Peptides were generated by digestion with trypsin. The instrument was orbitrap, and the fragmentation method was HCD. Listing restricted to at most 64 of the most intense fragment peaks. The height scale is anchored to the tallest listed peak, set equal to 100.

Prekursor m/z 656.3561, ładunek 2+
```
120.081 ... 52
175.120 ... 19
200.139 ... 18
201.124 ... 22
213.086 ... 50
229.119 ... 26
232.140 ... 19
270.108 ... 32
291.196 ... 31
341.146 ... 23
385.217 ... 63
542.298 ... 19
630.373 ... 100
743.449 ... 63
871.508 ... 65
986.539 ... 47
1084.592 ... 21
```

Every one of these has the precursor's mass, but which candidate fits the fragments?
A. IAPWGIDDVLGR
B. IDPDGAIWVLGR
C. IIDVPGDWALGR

The peptide is IDPDGAIWVLGR (B).

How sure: near certain
Assignments: y1 = 175.120, a2 = 201.124, internal-DP = 213.086, b2 = 229.119, y2 = 232.140, internal-PDG = 270.108, internal-PDGA = 341.146, y10++ = 542.298, y5 = 630.373, y6 = 743.449, y8 = 871.508, y9 = 986.539